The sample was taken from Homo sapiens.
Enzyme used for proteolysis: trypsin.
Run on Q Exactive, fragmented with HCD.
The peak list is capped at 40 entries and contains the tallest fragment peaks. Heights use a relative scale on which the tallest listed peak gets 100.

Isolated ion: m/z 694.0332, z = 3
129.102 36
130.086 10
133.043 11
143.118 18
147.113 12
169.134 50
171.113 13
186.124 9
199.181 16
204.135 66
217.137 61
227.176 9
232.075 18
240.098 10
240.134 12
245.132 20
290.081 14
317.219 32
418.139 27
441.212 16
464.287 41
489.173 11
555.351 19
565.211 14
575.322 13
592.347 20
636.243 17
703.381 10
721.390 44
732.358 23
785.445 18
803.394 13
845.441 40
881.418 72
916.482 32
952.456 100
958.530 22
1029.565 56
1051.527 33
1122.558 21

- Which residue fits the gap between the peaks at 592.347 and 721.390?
  Subtraction gives 129.043, which matches the residue mass of glutamate (E) (129.043).

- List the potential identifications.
  IMTEKELLAVAC[Carbamidomethyl]EQFLGK (secure)

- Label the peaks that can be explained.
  {"129.102": "y1-H2O", "130.086": "y1-NH3", "133.043": "imm(C(cam))", "143.118": "internal AV-CO", "147.113": "y1", "171.113": "internal AV", "186.124": "y2-H2O", "199.181": "internal LL-CO", "204.135": "y2", "217.137": "a2", "227.176": "internal LL", "232.075": "internal AC[Carbamidomethyl]", "245.132": "b2", "290.081": "internal C[Carbamidomethyl]E", "317.219": "y3", "418.139": "internal C[Carbamidomethyl]EQ", "441.212": "y7++", "464.287": "y4", "489.173": "internal AC[Carbamidomethyl]EQ", "565.211": "internal C[Carbamidomethyl]EQF", "575.322": "y5-NH3", "592.347": "y5", "703.381": "y6-H2O", "721.390": "y6", "732.358": "b6", "845.441": "b7", "881.418": "y7", "952.456": "y8", "958.530": "b8", "1029.565": "b9", "1051.527": "y9", "1122.558": "y10"}

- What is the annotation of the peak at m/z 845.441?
  Assignment for m/z 845.441: b7, i.e. the first 7 residues (IMTEKEL), charge 1+.

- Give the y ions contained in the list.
  y1, y2, y3, y4, y5, y6, y7, y8, y9 and y10.